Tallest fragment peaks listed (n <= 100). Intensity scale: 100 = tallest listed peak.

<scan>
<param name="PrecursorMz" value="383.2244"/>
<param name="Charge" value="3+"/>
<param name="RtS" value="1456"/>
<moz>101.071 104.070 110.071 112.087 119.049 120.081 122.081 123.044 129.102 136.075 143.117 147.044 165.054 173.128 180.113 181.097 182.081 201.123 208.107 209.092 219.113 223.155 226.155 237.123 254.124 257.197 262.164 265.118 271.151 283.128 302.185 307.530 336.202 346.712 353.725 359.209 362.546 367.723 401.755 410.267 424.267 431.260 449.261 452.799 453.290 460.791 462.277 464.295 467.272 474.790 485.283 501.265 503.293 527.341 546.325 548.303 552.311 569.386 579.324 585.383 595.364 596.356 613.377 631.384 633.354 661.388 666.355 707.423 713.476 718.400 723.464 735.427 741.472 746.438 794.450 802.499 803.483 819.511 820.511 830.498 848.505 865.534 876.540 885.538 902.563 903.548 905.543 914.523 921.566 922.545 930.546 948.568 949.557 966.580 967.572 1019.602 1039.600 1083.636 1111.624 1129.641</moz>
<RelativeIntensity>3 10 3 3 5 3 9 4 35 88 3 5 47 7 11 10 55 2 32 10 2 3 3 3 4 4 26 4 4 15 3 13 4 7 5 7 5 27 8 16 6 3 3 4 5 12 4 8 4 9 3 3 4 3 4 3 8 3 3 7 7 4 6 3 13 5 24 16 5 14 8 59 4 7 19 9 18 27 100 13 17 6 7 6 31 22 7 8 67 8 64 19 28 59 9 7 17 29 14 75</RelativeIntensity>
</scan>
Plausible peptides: {"QPKKNRITY": "99%"}
Mods: none
Molecular formula: C51H86N16O14
Calculated monoisotopic mass: 1146.6509 Da
Explained intensity: 36%
Bond coverage: 7 of 8
From protein: Rab proteins geranylgeranyltransferase component A 1 (CHM, P24386)
Position in protein: 209-217
Observed mass: 1146.651 Da
What each peak is: [(136.075, "immonium Y"), (735.427, "b6-NH3"), (966.580, "b8"), (182.081, "y1"), (208.107, "b2-H2O"), (949.557, "b8-NH3"), (367.723, "b6-H2O++"), (666.355, "y5"), (948.568, "b8-H2O"), (794.450, "y6"), (848.505, "b7-NH3"), (283.128, "y2"), (209.092, "b2-NH3"), (474.790, "b8-H2O++"), (922.545, "y7"), (552.311, "y4"), (464.295, "b4-H2O"), (1019.602, "y8"), (865.534, "b7"), (424.267, "b7-H2O++"), (336.202, "b3-H2O"), (265.118, "y2-H2O"), (579.324, "b5-NH3"), (527.341, "KKNR internal"), (112.087, "immonium R-NH3"), (101.071, "a1"), (485.283, "NRIT internal")]

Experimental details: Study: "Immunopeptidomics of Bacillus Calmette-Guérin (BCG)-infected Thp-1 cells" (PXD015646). A protease was not used on the sample before the peptides were measured. For these measurements the instrument was Orbitrap Fusion Lumos.